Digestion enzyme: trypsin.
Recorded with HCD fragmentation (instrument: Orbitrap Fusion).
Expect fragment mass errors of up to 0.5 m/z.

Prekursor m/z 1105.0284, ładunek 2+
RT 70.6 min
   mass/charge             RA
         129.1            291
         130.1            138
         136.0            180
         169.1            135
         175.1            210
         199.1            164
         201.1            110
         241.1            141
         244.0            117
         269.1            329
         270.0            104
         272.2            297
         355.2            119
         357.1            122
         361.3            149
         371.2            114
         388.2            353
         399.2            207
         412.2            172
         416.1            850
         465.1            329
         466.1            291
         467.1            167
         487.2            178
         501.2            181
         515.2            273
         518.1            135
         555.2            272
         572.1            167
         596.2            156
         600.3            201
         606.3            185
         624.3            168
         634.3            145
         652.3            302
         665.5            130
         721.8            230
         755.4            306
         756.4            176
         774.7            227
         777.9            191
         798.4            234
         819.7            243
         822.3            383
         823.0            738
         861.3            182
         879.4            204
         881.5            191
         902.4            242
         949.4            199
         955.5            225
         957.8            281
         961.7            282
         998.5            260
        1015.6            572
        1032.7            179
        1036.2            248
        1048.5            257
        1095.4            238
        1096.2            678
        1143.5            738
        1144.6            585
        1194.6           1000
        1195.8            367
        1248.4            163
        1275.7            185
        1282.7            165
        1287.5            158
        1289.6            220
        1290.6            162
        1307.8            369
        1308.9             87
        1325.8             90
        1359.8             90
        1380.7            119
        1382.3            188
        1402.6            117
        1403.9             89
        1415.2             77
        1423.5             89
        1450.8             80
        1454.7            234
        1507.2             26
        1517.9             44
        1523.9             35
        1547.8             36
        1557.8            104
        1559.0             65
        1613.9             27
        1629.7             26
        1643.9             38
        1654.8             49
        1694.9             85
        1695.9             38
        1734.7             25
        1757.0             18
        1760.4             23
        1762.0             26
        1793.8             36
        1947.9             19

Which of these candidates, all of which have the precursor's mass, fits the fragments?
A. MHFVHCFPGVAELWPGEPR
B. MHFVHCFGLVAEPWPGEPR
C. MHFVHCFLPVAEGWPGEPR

Final answer: C, MHFVHCFLPVAEGWPGEPR. Matched b and y ions by option: 16 for A, 15 for B and 21 for C.

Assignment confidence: 99%
Fragment annotation: y1+ at 175.1 | y2+ at 272.2 | y5+ at 555.2 | y7+ at 798.4 | y9+ at 998.5 | y11+ at 1194.6 | y12+ at 1307.8 | y13+ at 1454.7 | y14+ at 1557.8 | y15+ at 1694.9 | y16+ at 1793.8 | b2+ at 269.1 | b3+ at 416.1 | b4+ at 515.2 | b5+ at 652.3 | b6+ at 755.4 | b7+ at 902.4 | b8+ at 1015.6 | b10++ at 606.3 | b11+ at 1282.7 | b14+ at 1654.8 | b3-NH3+ at 399.2 | b5-H2O+ at 634.3 | b13-H2O+ at 1450.8 | b15-NH3+ at 1734.7 | a2+ at 241.1 | a3+ at 388.2 | a4+ at 487.2 | a5+ at 624.3 | prec-H2O++ at 1096.2 | b6+ M+1 at 756.4 | y11+ M+1 at 1195.8 | y12+ M+1 at 1308.9 | y14+ M+1 at 1559.0 | y15+ M+1 at 1695.9